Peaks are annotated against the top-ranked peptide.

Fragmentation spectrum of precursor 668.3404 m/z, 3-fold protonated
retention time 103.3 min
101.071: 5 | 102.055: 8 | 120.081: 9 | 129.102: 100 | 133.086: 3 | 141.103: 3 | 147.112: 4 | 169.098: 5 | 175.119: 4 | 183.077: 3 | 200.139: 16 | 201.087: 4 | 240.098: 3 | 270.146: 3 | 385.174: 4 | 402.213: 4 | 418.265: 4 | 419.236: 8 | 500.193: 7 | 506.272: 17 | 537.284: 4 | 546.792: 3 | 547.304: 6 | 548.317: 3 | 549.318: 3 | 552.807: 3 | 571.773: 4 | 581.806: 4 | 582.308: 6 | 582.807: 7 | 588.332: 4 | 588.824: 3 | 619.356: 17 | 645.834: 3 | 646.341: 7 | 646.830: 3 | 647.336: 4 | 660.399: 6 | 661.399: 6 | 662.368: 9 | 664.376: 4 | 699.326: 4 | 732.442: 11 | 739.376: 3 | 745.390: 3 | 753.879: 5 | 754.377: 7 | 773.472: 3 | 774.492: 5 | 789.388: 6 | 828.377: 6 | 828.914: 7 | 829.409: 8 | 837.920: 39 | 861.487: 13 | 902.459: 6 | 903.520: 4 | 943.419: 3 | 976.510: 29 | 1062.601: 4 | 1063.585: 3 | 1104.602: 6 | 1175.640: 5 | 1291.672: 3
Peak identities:
y1 175.119
y3 419.236
y4 506.272
y5 619.356
y6 732.442
y7 861.487
y8 976.510
y9 1104.602
y9^2 552.807
y10 1175.640
y10^2 588.332
y11^2 645.834
y13^2 753.879
y14^2 789.388
y15^2 837.920
b2 201.087
b8 828.377
b11^2 571.773
y3-NH3 402.213
y15-H2O^2 828.914
y15-NH3^2 829.409
b2-H2O 183.077
a1 102.055
internal PA-CO 141.103
internal PA 169.098
internal AK 200.139
internal PAT 270.146
internal PATD 385.174
immonium F 120.081
y13^2+i 754.377
Proposed peptides:
* [+42.0106]-SAKPATDDAKDELLSPFR [99%]
Intensity explained: 51%
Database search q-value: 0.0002
Precursor neutral mass: 2001.999 Da

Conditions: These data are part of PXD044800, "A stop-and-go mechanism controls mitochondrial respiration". The sample comes from Saccharomyces cerevisiae. Sample details: material: mitochondria. Digestion enzyme: trypsin. Note that the instrument was Orbitrap Exploris 480.